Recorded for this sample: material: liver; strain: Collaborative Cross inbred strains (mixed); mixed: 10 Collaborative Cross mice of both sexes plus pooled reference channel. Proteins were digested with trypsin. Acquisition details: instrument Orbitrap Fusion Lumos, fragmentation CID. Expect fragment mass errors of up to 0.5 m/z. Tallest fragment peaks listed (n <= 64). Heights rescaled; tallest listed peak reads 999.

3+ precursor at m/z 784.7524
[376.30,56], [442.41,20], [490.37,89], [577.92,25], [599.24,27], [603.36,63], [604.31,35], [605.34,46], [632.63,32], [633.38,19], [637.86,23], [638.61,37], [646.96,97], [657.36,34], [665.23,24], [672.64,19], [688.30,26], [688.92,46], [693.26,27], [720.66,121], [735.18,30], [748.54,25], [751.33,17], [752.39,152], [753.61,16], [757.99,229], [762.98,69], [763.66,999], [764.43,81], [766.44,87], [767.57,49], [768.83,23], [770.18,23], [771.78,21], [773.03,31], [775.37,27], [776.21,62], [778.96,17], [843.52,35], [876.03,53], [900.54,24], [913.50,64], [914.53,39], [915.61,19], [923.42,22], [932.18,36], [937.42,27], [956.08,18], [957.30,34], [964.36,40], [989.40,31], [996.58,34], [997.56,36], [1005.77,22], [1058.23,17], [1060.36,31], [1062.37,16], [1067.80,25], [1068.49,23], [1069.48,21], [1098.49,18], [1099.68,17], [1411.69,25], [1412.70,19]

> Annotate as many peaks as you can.
376.30 [y1 +K[+229.1629]], 490.37 [y2 +N], 603.36 [y3 +L], 766.44 [y4 +Y], 913.50 [y5 +F], 657.36 [b4], 1068.49 [b8], 646.96 [b10^2 +SH], 720.66 [b11^2 +M[+15.9949]], 932.18 [b14^2 +FYL], 767.57 [y4 isotope], 914.53 [y5 isotope]

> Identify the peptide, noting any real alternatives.
[+229.1629]-IVSQEPANSHM[+15.9949]FYLNK[+229.1629] (high)

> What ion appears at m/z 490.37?
The signal at m/z 490.37 corresponds to y2, namely the last 2 residues (NK), charge 1+.

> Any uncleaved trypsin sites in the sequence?
Zero missed sites.

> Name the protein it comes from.
Desmoglein-2 (Dsg2, O55111), residues 205 to 220.